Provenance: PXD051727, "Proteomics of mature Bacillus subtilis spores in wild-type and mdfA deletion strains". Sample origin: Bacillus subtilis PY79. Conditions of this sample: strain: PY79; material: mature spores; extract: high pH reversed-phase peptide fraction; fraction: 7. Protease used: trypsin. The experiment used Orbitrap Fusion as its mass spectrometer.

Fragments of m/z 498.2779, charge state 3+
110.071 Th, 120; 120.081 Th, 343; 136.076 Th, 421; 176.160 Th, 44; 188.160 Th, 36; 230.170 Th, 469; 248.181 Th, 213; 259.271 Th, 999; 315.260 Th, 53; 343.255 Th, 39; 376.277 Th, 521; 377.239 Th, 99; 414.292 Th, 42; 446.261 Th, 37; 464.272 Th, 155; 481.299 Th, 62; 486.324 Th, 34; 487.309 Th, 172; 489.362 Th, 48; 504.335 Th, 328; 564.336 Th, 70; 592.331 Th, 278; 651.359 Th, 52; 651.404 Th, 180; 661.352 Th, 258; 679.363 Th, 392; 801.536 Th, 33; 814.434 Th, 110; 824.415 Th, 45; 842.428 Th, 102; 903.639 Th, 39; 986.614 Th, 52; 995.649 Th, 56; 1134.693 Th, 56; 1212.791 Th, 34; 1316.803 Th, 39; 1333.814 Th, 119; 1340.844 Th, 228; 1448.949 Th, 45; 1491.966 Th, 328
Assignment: (tmt)-FSQSYFQK(tmt)
Chance of being right: 0.99
Calculated mass: 1491.8128 Da
Precursor mass error: -0.6 ppm
Share of listed intensity explained: 59%
Backbone bonds with an ion: 7 of 7
From protein: UPF0699 transmembrane protein YdbT (ydbT, P96616)
Location: 442-449
Measured neutral mass: 1491.812 Da
Order taken from the database: none
Annotated peaks:
- immonium F, 120.081
- immonium Y, 136.076
- intact tag, 230.170
- y1, 376.277
- b1, 377.239
- b2-H2O, 446.261
- b2, 464.272
- y2-H2O, 486.324
- y2-NH3, 487.309
- y2, 504.335
- a3, 564.336
- b3, 592.331
- y3, 651.404
- b4-H2O, 661.352
- b4, 679.363
- a5, 814.434
- b5-H2O, 824.415
- b5, 842.428